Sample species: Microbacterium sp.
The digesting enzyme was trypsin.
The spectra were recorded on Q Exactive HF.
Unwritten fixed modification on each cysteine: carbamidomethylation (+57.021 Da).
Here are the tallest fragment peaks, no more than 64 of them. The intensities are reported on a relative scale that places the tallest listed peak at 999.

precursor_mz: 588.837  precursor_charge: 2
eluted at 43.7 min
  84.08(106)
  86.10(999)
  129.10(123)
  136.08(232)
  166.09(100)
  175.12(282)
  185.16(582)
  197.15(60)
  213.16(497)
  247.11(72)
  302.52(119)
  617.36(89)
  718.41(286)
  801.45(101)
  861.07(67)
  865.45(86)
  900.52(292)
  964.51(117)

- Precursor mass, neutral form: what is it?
  Evaluating 2 × (m/z − 1.00728) gives 1175.659 Da.

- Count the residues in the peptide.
  Length: 10 residues.

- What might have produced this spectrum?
  1. IVVM[+15.9949]TTEVLR (prob. 99%)

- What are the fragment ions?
  175.12 (y1), 617.36 (y5), 718.41 (y6), 865.45 (y7), 964.51 (y8), 213.16 (b2), 801.45 (y7-64), 900.52 (y8-64), 185.16 (a2), 247.11 (internal-VM[+15.9949]), 86.10 (imm(L/I))

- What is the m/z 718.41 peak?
  The ion y6 gives the peak at m/z 718.41; it corresponds to the last 6 residues (TTEVLR), charge 1+.

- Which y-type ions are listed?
  y1, y5, y6, y7 and y8.

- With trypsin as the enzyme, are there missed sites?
  Missed sites: 0.

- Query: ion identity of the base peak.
  The peak at m/z 86.10 belongs to imm(L/I), i.e. the immonium ion of leucine or isoleucine.